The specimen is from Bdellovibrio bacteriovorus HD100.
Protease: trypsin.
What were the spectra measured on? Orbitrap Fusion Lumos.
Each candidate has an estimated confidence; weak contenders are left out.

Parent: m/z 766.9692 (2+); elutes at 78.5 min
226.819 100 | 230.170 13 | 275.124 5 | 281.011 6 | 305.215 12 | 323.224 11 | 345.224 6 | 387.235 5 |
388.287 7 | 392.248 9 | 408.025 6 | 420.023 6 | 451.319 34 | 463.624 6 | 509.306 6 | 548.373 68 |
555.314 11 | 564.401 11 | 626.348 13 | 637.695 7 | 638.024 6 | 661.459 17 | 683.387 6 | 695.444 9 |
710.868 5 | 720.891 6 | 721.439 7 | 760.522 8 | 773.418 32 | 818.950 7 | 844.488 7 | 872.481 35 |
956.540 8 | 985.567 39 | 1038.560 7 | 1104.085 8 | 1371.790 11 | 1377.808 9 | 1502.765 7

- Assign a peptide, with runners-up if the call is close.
  (+304.21)-SYAFVLPK(+304.21)
Probability correct: 0.99

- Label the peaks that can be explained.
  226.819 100 [none] | 230.170 13 [none] | 275.124 5 [none] | 281.011 6 [none] | 305.215 12 [intact tag] | 323.224 11 [none] | 345.224 6 [none] | 387.235 5 [none] |
388.287 7 [none] | 392.248 9 [b1] | 408.025 6 [none] | 420.023 6 [none] | 451.319 34 [y1] | 463.624 6 [none] | 509.306 6 [none] | 548.373 68 [y2] |
555.314 11 [b2] | 564.401 11 [none] | 626.348 13 [b3] | 637.695 7 [none] | 638.024 6 [none] | 661.459 17 [y3] | 683.387 6 [none] | 695.444 9 [none] |
710.868 5 [none] | 720.891 6 [none] | 721.439 7 [none] | 760.522 8 [y4] | 773.418 32 [b4] | 818.950 7 [none] | 844.488 7 [a5] | 872.481 35 [b5] |
956.540 8 [none] | 985.567 39 [b6] | 1038.560 7 [none] | 1104.085 8 [none] | 1371.790 11 [none] | 1377.808 9 [none] | 1502.765 7 [none]

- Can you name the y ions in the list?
  y1, y2, y3 and y4.